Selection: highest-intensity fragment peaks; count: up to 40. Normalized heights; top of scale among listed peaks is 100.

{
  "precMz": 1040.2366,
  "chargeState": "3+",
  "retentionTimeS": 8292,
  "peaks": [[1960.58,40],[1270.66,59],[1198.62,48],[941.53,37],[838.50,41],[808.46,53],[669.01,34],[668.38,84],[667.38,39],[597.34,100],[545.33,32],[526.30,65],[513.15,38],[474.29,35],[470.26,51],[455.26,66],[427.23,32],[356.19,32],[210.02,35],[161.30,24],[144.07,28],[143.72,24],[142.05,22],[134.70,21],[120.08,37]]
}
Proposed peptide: AVAAAAAAAVTPAAIAAATTTLAQEEPVAAPEPK[Label:2H(4)]
Confidence: 60%
Other contenders: something else - 40%
What each peak is: 474.29 [y4], 545.33 [y5], 941.53 [y9], 1198.62 [y11], 455.26 [b6], 526.30 [b7], 597.34 [b8], 668.38 [b9]

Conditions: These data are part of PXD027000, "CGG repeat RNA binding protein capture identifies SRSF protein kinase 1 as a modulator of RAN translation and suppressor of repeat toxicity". The sample was sourced from Homo sapiens. The sample: strain: HEK293T; material: cells; extract: FLAG pull-down of PP7-tagged RNA. Digested with trypsin. Acquisition: HCD on Orbitrap Fusion.